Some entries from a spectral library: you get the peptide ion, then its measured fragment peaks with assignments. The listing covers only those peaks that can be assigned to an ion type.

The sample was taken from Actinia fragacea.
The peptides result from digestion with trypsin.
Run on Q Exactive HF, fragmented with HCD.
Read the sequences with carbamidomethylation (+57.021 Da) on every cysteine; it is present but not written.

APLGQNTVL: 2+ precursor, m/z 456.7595
132.101 [100.00%] y1,
141.101 [16.14%] a2,
169.096 [27.51%] b2,
231.169 [10.70%] y2,
268.164 [7.43%] internal PLG,
282.180 [20.40%] b3,
339.201 [7.67%] b4,
396.222 [21.45%] internal PLGQ,
467.259 [26.07%] b5,
510.266 [14.07%] internal PLGQN,
564.273 [10.05%] b6-NH3,
581.301 [43.16%] b6,
654.351 [8.51%] a7,
664.336 [50.29%] b7-H2O,
665.327 [20.74%] b7-NH3,
682.347 [41.75%] b7,
764.396 [6.19%] b8-NH3
Conf.: 0.99

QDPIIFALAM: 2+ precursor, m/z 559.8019
104.053 [22.96%] imm. M,
120.081 [39.18%] imm. F,
150.059 [100.00%] y1,
157.134 [16.35%] internal AL-CO,
183.149 [26.27%] internal PI-CO,
185.129 [20.62%] internal AL,
211.144 [38.16%] internal PI,
219.113 [12.16%] internal FA,
221.096 [55.76%] y2,
226.083 [7.06%] b2-H2O,
244.093 [15.26%] b2,
261.160 [7.86%] internal IF,
324.120 [13.34%] b3-NH3,
324.228 [19.90%] internal PII,
326.171 [15.69%] internal DPI,
332.196 [19.10%] internal IFA,
437.203 [10.00%] b4-NH3,
439.255 [7.93%] internal DPII,
454.230 [13.48%] b4,
471.296 [13.00%] internal PIIF,
542.335 [18.29%] internal PIIFA,
550.288 [13.13%] b5-NH3,
567.315 [26.29%] b5,
696.373 [7.24%] b6-H2O,
697.359 [9.69%] b6-NH3,
714.384 [37.82%] b6,
757.424 [6.41%] a7,
767.407 [12.78%] b7-H2O,
768.401 [6.87%] b7-NH3,
785.418 [52.73%] b7
Conf.: 0.99